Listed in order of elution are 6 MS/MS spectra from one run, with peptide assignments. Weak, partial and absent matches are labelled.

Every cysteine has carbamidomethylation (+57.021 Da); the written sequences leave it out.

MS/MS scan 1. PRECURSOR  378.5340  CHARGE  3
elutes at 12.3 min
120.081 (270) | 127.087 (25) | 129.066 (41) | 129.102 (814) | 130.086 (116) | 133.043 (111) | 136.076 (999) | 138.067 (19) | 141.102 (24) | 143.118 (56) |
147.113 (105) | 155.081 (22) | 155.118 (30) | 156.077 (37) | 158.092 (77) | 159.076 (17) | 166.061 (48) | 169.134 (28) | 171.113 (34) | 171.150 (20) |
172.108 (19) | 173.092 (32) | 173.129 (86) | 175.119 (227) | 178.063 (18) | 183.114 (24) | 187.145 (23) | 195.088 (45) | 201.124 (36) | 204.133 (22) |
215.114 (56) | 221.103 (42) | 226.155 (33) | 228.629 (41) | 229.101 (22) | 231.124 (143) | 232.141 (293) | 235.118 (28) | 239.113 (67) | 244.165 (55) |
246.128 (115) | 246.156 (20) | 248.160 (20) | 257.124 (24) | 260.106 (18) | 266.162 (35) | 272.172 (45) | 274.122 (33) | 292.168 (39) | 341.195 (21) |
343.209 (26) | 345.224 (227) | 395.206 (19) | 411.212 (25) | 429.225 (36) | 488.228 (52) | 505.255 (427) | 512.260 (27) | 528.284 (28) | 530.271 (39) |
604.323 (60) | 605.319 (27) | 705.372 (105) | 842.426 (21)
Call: YKHTVCIGR
Chance of being right: 0.99
Other candidates: none close
Explained peaks: 175.12 [y1], 232.14 [y2], 345.22 [y3], 505.26 [y4], 604.32 [y5], 705.37 [y6], 842.43 [y7], 292.17 [b2], 429.23 [b3], 215.11 [b3^2], 530.27 [b4], 158.09 [y1-NH3], 488.23 [y4-NH3], 411.21 [b3-H2O], 512.26 [b4-H2O], 257.12 [b4-NH3^2], 143.12 [int(IG-CO)], 171.11 [int(IG)], 173.13 [int(TV-CO)], 183.11 [int(TV-H2O)], 201.12 [int(TV)], 221.10 [int(HT-H2O)], 239.11 [int(HT)], 246.13 [int(CI-CO)], 260.11 [int(VC)], 266.16 [int(KH)], 274.12 [int(CI)], 133.04 [Imm-C(cam)], 136.08 [Imm-Y]

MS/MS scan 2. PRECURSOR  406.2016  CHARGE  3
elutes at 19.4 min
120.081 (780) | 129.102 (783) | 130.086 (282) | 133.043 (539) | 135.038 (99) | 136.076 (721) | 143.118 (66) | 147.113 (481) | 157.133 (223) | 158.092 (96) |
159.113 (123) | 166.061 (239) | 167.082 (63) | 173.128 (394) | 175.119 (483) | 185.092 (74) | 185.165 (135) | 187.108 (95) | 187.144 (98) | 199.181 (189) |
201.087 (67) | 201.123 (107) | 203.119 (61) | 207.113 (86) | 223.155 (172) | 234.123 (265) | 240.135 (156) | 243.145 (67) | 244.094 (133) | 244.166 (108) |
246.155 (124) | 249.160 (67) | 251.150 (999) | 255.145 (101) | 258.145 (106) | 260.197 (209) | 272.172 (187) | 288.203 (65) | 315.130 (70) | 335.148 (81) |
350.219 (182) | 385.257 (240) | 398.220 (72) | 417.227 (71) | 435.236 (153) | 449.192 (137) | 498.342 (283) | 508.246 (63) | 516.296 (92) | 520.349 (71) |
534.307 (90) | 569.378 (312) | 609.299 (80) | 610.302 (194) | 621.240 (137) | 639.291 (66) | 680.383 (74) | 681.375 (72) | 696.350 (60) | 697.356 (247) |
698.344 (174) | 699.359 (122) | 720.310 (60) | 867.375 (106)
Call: VLHFVGDNCR
Chance of being right: 0.99
Other candidates: none close
Explained peaks: 175.12 [y1], 335.15 [y2], 449.19 [y3], 621.24 [y5], 720.31 [y6], 867.38 [y7], 350.22 [b3], 158.09 [y1-NH3], 185.17 [a2], 120.08 [Imm-F], 133.04 [Imm-C(cam)]

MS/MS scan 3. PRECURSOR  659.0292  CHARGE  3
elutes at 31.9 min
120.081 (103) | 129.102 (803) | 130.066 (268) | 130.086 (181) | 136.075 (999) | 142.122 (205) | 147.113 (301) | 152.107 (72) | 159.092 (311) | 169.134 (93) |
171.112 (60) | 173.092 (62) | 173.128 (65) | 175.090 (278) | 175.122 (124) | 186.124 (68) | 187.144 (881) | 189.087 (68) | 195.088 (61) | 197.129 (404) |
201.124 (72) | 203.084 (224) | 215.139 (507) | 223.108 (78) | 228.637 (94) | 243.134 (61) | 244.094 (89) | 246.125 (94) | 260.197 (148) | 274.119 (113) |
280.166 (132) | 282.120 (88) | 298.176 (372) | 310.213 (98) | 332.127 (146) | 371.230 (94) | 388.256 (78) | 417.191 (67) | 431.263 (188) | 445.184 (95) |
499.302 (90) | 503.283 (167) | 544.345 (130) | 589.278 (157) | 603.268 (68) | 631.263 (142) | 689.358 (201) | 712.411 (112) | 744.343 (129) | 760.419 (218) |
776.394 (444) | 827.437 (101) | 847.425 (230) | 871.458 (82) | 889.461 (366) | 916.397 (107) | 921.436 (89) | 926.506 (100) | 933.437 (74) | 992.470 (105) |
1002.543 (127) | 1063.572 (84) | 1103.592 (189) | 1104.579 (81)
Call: KLGVTVSLMLDTKGPEMR
Chance of being right: 0.60
Other candidates: none close
Explained peaks: 175.12 [y1], 589.28 [y5], 933.44 [y8], 689.36 [y12^2], 417.19 [y3-H2O]

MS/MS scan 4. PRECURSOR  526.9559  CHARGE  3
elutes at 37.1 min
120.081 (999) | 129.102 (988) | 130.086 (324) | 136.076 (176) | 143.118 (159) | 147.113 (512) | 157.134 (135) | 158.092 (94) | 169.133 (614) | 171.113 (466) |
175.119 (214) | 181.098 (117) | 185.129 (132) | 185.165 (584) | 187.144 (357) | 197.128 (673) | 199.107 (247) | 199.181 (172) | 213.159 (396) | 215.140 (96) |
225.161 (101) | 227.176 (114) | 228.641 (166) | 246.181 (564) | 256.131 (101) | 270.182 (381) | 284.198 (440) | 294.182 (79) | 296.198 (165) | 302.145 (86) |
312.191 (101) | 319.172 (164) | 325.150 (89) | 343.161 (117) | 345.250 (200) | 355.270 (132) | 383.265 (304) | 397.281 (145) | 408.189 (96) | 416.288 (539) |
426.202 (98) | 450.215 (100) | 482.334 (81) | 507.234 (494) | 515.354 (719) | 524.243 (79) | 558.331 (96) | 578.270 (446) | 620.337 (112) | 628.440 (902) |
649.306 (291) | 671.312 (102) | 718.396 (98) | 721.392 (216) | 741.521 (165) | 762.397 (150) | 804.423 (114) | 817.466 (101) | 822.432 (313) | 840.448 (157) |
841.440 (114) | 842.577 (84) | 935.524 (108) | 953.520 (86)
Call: MKPTLFVLAAGMGSR
Chance of being right: 0.99
Other candidates: none close
Explained peaks: 175.12 [y1], 319.17 [y3], 450.22 [y4], 507.23 [y5], 578.27 [y6], 649.31 [y7], 762.40 [y8], 718.40 [b6], 817.47 [b7], 158.09 [y1-NH3], 302.15 [y3-NH3], 120.08 [Imm-F]

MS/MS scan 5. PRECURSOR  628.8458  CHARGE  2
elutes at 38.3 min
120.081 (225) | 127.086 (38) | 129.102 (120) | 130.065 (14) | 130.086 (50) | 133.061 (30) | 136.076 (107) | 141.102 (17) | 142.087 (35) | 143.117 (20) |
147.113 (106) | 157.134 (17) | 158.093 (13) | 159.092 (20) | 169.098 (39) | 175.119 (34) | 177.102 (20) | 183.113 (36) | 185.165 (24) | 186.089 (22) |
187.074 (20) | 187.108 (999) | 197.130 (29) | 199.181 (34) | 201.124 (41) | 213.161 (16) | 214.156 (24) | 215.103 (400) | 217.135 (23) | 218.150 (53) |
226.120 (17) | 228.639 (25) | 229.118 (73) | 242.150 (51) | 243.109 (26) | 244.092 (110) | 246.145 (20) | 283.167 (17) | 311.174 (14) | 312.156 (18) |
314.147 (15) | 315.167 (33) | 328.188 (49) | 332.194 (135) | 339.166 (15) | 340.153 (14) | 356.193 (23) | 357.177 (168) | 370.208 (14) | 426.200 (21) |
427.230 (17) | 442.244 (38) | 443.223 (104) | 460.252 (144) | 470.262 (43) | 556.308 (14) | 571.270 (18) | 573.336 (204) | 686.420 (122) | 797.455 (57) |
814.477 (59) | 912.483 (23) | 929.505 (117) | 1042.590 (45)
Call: DVLDQIIQNAK
Chance of being right: 0.99
Other candidates: none close
Explained peaks: 147.11 [y1], 218.15 [y2], 332.19 [y3], 460.25 [y4], 573.34 [y5], 686.42 [y6], 814.48 [y7], 929.51 [y8], 1042.59 [y9], 215.10 [b2], 328.19 [b3], 571.27 [b5], 129.10 [y1-H2O], 130.09 [y1-NH3], 201.12 [y2-NH3], 315.17 [y3-NH3], 442.24 [y4-H2O], 443.22 [y4-NH3], 556.31 [y5-NH3], 912.48 [y8-NH3], 187.11 [a2], 158.09 [int(NA-CO)], 185.17 [int(VL-CO)], 186.09 [int(NA)], 213.16 [int(VL)], 214.16 [int(QI-CO)], 229.12 [int(LD)], 242.15 [int(QI)], 243.11 [int(QN)], 244.09 [int(DQ)], 314.15 [int(QNA)], 356.19 [int(IQN)], 357.18 [int(LDQ)], 427.23 [int(IQNA)], 470.26 [int(LDQI)]

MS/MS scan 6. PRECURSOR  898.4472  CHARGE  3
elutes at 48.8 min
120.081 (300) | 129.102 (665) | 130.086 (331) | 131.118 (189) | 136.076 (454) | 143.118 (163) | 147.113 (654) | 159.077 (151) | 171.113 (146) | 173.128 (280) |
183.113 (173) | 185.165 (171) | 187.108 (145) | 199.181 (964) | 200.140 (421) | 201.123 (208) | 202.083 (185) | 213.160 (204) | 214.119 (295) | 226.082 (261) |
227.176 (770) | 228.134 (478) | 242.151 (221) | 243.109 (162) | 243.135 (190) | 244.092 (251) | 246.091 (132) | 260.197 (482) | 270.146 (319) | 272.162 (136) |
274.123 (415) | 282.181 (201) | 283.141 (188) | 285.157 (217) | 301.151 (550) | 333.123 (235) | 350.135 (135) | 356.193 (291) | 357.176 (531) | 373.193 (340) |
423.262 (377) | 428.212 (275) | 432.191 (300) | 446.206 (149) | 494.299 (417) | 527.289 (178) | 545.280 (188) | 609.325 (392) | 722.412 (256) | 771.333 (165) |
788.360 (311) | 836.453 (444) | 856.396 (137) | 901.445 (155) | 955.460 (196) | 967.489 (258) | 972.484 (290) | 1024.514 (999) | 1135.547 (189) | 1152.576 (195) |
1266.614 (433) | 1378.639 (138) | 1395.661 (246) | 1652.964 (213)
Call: VSNMINELAVNLENQGMNLDAYLK
Chance of being right: 0.99
Other candidates: none close
Explained peaks: 147.11 [y1], 260.20 [y2], 423.26 [y3], 494.30 [y4], 609.33 [y5], 722.41 [y6], 836.45 [y7], 967.49 [y8], 1024.51 [y9], 1152.58 [y10], 1266.61 [y11], 1395.66 [y12], 187.11 [b2], 301.15 [b3], 432.19 [b4], 545.28 [b5], 788.36 [b7], 901.45 [b8], 972.48 [b9], 129.10 [y1-H2O], 130.09 [y1-NH3], 1135.55 [y10-NH3], 1378.64 [y12-NH3], 283.14 [b3-H2O], 771.33 [b7-NH3], 955.46 [b9-NH3], 143.12 [int(AV-CO)], 171.11 [int(AV)], 200.14 [int(IN-CO)], 202.08 [int(SN)], 214.12 [int(VN)], 226.08 [int(NE-H2O)], 228.13 [int(IN)], 243.11 [int(NQ)], 243.14 [int(EL)], 244.09 [int(NE)], 246.09 [int(NM)], 285.16 [int(AVN)], 333.12 [int(SNM)], 350.14 [int(DAY)], 357.18 [int(INE)], 428.21 [int(NELA)], 446.21 [int(SNMI)], 136.08 [Imm-Y]

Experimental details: enzyme=trypsin. How were the spectra acquired? On Q Exactive HF, using HCD.